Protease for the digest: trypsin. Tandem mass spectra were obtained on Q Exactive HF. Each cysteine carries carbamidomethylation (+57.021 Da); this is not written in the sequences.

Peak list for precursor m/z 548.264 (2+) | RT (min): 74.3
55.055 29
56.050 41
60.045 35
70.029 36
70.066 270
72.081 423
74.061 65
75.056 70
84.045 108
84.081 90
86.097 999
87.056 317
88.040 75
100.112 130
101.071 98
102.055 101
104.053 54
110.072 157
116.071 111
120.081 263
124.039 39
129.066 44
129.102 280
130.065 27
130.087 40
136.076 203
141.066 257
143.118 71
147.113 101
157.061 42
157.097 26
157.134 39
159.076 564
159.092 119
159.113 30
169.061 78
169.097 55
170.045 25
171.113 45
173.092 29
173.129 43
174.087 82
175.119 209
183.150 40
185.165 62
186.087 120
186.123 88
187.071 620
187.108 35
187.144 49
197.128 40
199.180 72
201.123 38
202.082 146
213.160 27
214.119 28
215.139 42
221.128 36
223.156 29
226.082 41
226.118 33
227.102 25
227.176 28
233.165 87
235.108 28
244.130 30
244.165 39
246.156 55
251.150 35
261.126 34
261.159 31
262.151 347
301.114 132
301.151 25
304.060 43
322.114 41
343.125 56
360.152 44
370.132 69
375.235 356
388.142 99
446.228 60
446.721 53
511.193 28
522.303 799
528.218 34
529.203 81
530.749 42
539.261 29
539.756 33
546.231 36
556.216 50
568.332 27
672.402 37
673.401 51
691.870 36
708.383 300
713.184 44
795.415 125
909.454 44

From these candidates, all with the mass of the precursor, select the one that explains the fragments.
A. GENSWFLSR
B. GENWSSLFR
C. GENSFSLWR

A, sequence GENSWFLSR.

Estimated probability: 0.99
Assignments: 86.097 = Imm-L/I; 522.303 = y4; 187.071 = b2; 159.076 = a2; 375.235 = y3; 262.151 = y2; 87.056 = Imm-N; 708.383 = y5; 120.081 = Imm-F; 175.119 = y1; 202.082 = internal-NS; 301.114 = b3; 795.415 = y6; 159.092 = Imm-W; 84.045 = Imm-E-H2O; 102.055 = Imm-E; 388.142 = b4; 233.165 = internal-FL-CO; 174.087 = internal-NS-CO; 169.061 = b2-H2O; 370.132 = b4-H2O; 446.228 = y7-H2O²⁺; 446.721 = y7-NH3²⁺; 556.216 = b5-H2O; 360.152 = a4; 909.454 = y7; 173.129 = internal-LS-CO; 201.123 = internal-LS; 60.045 = Imm-S; 539.756 = precursor-NH3²⁺; 261.159 = internal-FL; 539.261 = precursor-H2O²⁺